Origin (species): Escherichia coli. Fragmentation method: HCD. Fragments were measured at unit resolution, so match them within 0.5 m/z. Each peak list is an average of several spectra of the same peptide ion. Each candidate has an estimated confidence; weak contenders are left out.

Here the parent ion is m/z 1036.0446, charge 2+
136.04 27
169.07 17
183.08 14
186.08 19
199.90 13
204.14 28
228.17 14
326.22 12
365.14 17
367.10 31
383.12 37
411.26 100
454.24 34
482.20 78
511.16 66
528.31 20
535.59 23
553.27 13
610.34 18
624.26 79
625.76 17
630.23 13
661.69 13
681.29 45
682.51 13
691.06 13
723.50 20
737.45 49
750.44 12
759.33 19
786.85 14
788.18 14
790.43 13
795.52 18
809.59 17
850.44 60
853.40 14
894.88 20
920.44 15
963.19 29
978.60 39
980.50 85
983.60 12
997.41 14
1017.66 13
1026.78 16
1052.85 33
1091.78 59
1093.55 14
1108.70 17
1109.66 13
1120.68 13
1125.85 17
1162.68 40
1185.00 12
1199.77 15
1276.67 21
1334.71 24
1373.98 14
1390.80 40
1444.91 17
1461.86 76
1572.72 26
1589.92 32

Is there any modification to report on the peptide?
Yes, this peptide carries cyclisation to pyroglutamate on Q1.

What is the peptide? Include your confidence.
Q[Gln->pyro-Glu]GELAQANNALQLLLGSYGK [very strong]

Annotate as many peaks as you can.
Y immonium 136.04
b2 169.07
y2-H2O 186.08
y2 204.14
y3 367.10
b4 411.26
y4 454.24
b5 482.20
y5 511.16
b6 610.34
y6 624.26
b7 681.29
y7 737.45
b8 or y15 2+ 795.52
y8 850.44
y9 978.60
b10 or y19 2+ 980.50
y10 1091.78
b11 1093.55
y11 1162.68
y12 1276.67
b13 1334.71
y13 1390.80
y14 1461.86
y15 1589.92

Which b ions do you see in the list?
b2, b4, b5, b6, b7, b11 and b13.

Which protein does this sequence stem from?
Cation efflux system protein CusC (cusC, P77211), residues 232 to 251.

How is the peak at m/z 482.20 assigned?
The peak at m/z 482.20 is assigned to b5, which represents the first 5 residues (QGELA), charge 1+.

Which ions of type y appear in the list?
y2, y3, y4, y5, y6, y7, y8, y9, y10, y11, y12, y13, y14 and y15.